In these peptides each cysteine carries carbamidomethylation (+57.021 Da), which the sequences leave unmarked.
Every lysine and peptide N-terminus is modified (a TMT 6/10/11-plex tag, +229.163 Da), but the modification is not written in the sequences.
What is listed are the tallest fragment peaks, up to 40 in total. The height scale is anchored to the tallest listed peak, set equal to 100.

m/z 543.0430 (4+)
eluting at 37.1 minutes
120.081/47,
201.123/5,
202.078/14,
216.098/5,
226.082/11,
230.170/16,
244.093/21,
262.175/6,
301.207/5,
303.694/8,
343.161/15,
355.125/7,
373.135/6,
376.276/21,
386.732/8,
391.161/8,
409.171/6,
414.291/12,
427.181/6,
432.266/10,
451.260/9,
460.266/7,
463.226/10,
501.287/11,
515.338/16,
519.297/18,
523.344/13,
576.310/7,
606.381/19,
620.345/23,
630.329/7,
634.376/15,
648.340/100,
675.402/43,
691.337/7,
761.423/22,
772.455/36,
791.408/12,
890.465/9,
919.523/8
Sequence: TTSEIENEVFPST(-18.01)FK
Reliability: fairly confident
Alternative assignments: none close
Mods: dehydration on T13
Calculated mass: 2168.1407 Da
Precursor mass error: +1.0 ppm
Intensity explained: 79%
From protein: NUDIX domain-containing protein (EU348_03555, A0A411DIT4)
Position in protein: 174-188
Measured neutral mass: 2168.143 Da
Order not shown by the fragments: T1-T2, N7-S12
Peak labels:
120.08,imm F
216.10,EN-28 internal
226.08,EN-18 internal
230.17,cleaved tag
244.09,EN internal
262.18,y2^2+
303.69,y3^2+
343.16,NEV internal
355.13,ENE-18 internal
373.14,ENE internal
376.28,y1
386.73,y5-18^2+
432.27,b2
460.27,y6-18^2+
501.29,b3-18
519.30,b3
523.34,y2
606.38,y3
620.35,a4
630.33,b4-18
648.34,b4
675.40,y4-18
761.42,b5
772.46,y5-18
890.47,b6
919.52,y6-18

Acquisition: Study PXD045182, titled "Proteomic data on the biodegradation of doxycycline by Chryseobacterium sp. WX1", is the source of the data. The material is from Chryseobacterium sp. P567. The protease used was trypsin. Instrument and fragmentation method: Orbitrap Exploris 480, HCD.